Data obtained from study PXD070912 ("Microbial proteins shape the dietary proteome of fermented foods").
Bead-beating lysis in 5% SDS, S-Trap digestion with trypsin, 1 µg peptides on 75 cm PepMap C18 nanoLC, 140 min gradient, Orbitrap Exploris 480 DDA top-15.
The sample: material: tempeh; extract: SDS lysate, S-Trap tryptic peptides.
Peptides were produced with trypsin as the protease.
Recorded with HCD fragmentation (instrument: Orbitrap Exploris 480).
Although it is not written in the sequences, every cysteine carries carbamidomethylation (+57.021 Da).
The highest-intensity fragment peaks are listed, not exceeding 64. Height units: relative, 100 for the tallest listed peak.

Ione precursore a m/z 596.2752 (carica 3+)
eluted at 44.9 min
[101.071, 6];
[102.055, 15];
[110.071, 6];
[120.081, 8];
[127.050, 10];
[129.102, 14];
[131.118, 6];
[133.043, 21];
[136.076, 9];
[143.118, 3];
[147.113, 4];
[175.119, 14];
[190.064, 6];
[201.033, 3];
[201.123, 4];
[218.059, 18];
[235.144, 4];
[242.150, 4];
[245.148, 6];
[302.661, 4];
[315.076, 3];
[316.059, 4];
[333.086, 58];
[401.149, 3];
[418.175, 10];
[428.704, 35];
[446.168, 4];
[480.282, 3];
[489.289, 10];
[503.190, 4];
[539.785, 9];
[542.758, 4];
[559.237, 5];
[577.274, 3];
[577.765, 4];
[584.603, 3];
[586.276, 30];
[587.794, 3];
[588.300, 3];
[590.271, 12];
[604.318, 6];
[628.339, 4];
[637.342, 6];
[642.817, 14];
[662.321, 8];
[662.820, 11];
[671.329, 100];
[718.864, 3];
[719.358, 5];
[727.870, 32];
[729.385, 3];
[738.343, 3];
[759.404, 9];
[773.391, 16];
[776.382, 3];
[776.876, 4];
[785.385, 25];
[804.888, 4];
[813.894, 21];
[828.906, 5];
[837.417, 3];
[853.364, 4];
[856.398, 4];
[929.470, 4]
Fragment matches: immonium H (110.071) | a1 (133.043) | y1 (175.119) | a2 (190.064) | int. IS (201.123) | b2 (218.059) | y4^2 (245.148) | y5^2 (302.661) | b3-18 (315.076) | b3 (333.086) | a4 (418.175) | y7^2 (428.704) | b4 (446.168) | y4 (489.289) | b5 (503.190) | y9^2 (542.758) | y10-18^2 (577.274) | y10-17^2 (577.765) | y10^2 (586.276) | prec-18^3 (590.271) | y5 (604.318) | y11^2 (642.817) | y12-18^2 (662.321) | y12-17^2 (662.820) | y12^2 (671.329) | y13-18^2 (718.864) | y13-17^2 (719.358) | y13^2 (727.870) | y14-18^2 (776.382) | y14-17^2 (776.876) | y14^2 (785.385) | y15-18^2 (804.888) | y15^2 (813.894) | y7 (856.398)
Peptide candidates:
- CGDIGISIDHDDGTRR: 99%
Elemental formula: C70H115N25O28S
Calculated monoisotopic mass: 1785.8064 Da
Precursor error: -1.5 ppm
Backbone bonds with an ion: 11 of 15
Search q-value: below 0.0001
Measured neutral mass: 1785.804 Da
Order not shown by the fragments: I8-D9, H10-D11, G13-R15